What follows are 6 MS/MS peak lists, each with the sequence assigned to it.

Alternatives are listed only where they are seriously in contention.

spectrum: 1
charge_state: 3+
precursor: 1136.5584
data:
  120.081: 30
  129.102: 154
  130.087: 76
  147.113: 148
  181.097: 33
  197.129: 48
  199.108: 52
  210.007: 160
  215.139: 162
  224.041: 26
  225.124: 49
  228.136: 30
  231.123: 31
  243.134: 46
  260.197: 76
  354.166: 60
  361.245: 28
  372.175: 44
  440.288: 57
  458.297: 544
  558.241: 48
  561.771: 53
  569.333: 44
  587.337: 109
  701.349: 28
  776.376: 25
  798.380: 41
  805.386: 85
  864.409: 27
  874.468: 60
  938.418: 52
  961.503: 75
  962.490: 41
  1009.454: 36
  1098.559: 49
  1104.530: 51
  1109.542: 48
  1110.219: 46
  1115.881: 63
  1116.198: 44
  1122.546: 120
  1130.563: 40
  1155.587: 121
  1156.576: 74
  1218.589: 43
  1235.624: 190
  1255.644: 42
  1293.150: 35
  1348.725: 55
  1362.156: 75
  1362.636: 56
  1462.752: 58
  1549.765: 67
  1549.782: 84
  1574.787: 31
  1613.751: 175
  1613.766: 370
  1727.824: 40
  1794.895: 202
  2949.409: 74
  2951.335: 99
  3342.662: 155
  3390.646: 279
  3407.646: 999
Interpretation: EIEADKHDAIILNFANPDM[Oxidation]VGHSGMVEPTIK
Probability correct: 99%
Taxon: Bacillus subtilis | Precursor neutral mass: 3406.653 Da
Fragment matches:
120.081 → imm. F
129.102 → y1-H2O+
130.087 → y1-NH3+
147.113 → y1+
181.097 → PT-H2O internal
199.108 → PT internal
215.139 → a2+
225.124 → b2-H2O+
228.136 → LN internal
243.134 → b2+
260.197 → y2+
354.166 → b3-H2O+
361.245 → y3+
372.175 → b3+
440.288 → y4-H2O+
458.297 → y4+
558.241 → b5+
561.771 → b10++
569.333 → y5-H2O+
587.337 → y5+
701.349 → y13++
798.380 → y15-H2O++
805.386 → b7-H2O+
864.409 → y16++
874.468 → y8+
938.418 → b8+
961.503 → y9+
1009.454 → b9+
1098.559 → y10+
1104.530 → b10-H2O+
1122.546 → b10+
1130.563 → p-H2O+++
1155.587 → y11+
1218.589 → b11-NH3+
1235.624 → b11+
1293.150 → y24++
1348.725 → b12+
1462.752 → b13+
1549.765 → y15-CH4SO+
1613.766 → y15+
1727.824 → y16+
1794.895 → b16+
3407.646 → p+

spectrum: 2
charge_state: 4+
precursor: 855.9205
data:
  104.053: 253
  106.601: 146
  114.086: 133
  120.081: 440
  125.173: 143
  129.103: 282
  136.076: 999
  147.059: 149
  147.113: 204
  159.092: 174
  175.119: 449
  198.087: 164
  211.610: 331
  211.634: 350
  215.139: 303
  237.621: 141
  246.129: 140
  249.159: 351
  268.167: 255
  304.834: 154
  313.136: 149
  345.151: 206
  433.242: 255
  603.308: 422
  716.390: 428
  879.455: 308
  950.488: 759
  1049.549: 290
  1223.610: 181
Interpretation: ATLFIQSEVPAHAQAGWMMQC[+71.0371]VAYIGELER
Probability correct: 90%
Taxon: Bacillus subtilis | Precursor neutral mass: 3419.653 Da
Fragment matches:
104.053 → imm. M
120.081 → imm. F
136.076 → imm. Y
159.092 → imm. W
175.119 → y1+
215.139 → TL internal
268.167 → b3-H2O+
433.242 → b4+
603.308 → y5+
716.390 → y6+
879.455 → y7+
950.488 → y8+
1049.549 → y9+
1223.610 → y10+

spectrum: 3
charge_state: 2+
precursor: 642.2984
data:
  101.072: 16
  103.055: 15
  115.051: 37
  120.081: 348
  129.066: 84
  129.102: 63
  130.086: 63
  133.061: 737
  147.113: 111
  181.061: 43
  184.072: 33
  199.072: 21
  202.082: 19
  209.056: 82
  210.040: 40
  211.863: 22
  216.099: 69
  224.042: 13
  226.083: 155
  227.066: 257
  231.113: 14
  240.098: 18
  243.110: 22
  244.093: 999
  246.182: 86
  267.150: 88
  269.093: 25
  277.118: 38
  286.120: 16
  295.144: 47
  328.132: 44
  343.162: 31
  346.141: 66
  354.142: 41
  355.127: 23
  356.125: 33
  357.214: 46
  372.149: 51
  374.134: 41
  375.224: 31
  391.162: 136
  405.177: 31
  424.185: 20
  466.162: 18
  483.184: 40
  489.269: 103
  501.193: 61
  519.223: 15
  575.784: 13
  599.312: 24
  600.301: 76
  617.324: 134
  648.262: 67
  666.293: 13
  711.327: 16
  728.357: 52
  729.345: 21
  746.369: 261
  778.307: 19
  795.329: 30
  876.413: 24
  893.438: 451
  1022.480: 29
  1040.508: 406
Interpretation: DQFFEQNEVK
Probability correct: 99%
Taxon: Bacillus subtilis | Precursor neutral mass: 1282.582 Da
Fragment matches:
101.072 → imm. Q
120.081 → imm. F
129.102 → y1-H2O+
130.086 → y1-NH3+
147.113 → y1+
216.099 → a2+
226.083 → b2-H2O+
227.066 → b2-NH3+
243.110 → QN internal
244.093 → b2+
246.182 → y2+
267.150 → FF-CO internal
277.118 → FE internal
295.144 → FF internal
343.162 → NEV internal
354.142 → EQN-H2O internal
357.214 → y3-H2O+
372.149 → EQN internal
374.134 → b3-NH3+
375.224 → y3+
391.162 → b3+
405.177 → FEQ internal
424.185 → FFE internal
489.269 → y4+
501.193 → EQNE internal
519.223 → FEQN internal
575.784 → y9-H2O++
599.312 → y5-H2O+
600.301 → y5-NH3+
617.324 → y5+
728.357 → y6-H2O+
729.345 → y6-NH3+
746.369 → y6+
778.307 → b6-NH3+
795.329 → b6+
876.413 → y7-NH3+
893.438 → y7+
1040.508 → y8+

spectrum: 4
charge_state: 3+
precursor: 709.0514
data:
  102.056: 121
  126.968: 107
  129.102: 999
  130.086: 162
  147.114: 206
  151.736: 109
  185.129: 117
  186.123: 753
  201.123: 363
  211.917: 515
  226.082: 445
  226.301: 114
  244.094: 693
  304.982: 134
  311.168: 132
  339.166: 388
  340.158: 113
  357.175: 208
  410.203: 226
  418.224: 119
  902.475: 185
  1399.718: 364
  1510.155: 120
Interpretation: ENIAIGKPDATLEEIIEAAK
Probability correct: 90%
Taxon: Bacillus subtilis | Precursor neutral mass: 2124.132 Da
Fragment matches:
102.056 → a1+
129.102 → y1-H2O+
130.086 → y1-NH3+
147.114 → y1+
185.129 → IA internal
186.123 → GK internal
201.123 → y2-NH3+
226.082 → b2-H2O+
244.094 → b2+
339.166 → b3-H2O+
357.175 → b3+
410.203 → b4-H2O+
418.224 → y4+
902.475 → y8+
1399.718 → y13+

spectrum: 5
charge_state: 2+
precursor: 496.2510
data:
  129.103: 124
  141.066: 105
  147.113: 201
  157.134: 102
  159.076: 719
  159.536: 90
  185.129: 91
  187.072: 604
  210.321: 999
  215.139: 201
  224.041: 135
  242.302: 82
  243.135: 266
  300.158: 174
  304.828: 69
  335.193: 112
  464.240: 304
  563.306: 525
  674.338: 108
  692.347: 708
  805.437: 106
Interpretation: DAIEVESTK
Probability correct: 99%
Taxon: Bacillus subtilis | Precursor neutral mass: 990.487 Da
Fragment matches:
129.103 → y1-H2O+
147.113 → y1+
157.134 → AI-CO internal
159.076 → a2+
185.129 → AI internal
187.072 → b2+
215.139 → IE-CO internal
243.135 → IE internal
300.158 → b3+
335.193 → y3+
464.240 → y4+
563.306 → y5+
674.338 → y6-H2O+
692.347 → y6+
805.437 → y7+

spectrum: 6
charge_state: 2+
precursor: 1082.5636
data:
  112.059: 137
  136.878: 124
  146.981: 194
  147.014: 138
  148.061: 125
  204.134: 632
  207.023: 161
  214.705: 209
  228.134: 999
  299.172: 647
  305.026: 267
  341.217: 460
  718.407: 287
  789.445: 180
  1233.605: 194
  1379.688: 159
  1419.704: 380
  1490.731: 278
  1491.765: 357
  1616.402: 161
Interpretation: INLAYVAWDSEIASTNVIGK
Probability correct: 90%
Taxon: Bacillus subtilis | Precursor neutral mass: 2163.113 Da
Fragment matches:
204.134 → y2+
228.134 → b2+
299.172 → NLA internal
341.217 → b3+
718.407 → y7+
789.445 → y8+
1419.704 → y13+
1490.731 → y14+

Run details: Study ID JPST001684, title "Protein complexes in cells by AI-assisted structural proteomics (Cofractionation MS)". Sample organism: Bacillus subtilis subsp. subtilis str. 168. Enzyme used for proteolysis: trypsin. The instrument in this experiment was Q Exactive.